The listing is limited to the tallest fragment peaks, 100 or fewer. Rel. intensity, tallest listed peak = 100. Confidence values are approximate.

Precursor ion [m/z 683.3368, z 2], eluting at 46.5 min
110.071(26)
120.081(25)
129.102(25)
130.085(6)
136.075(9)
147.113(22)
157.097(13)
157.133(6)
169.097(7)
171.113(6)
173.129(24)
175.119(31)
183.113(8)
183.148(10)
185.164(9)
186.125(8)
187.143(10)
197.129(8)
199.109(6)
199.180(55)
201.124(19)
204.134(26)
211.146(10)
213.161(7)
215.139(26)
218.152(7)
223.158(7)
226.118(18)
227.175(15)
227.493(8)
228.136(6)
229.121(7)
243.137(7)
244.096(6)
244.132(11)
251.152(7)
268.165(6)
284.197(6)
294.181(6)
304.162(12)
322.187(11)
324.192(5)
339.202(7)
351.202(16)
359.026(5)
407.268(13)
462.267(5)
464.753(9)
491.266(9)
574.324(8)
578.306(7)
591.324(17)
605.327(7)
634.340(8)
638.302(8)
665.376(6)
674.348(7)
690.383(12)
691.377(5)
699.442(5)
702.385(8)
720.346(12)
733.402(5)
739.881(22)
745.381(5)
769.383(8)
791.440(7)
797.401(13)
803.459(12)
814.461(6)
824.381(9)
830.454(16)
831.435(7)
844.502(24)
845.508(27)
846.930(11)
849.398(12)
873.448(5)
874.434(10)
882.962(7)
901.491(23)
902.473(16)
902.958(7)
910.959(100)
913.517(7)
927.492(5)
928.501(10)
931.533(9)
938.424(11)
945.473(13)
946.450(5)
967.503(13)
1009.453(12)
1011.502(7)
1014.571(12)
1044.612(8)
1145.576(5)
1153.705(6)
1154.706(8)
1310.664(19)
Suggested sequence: GVSLANWM(ox)C(cam)LAK (confidence 90%)
Modified residues: oxidation on M8 and carbamidomethylation on C9; Molecular formula: C59H96N16O17S2; Precursor error: +0.7 ppm; Intensity explained: 15%; Bonds covered: 9 of 11; Precursor neutral mass: 1364.659 Da
Interpreted peaks:
129.102  a2
147.113  y1
201.124  y2-NH3
226.118  b3-H2O
157.097  b2
1009.453  y8
938.424  y7
244.132  b3
824.381  y6
491.266  y4
638.302  y5
218.152  y2
339.202  b4-H2O
130.085  y1-NH3
1145.576  y10-CH4SO

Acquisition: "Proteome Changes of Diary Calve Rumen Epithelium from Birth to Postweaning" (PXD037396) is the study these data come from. Biological source: Bos taurus. Sample conditions: strain: Holstein; material: rumen epithelium. For digestion, trypsin was used. How were the spectra acquired? On Q Exactive HF, using HCD.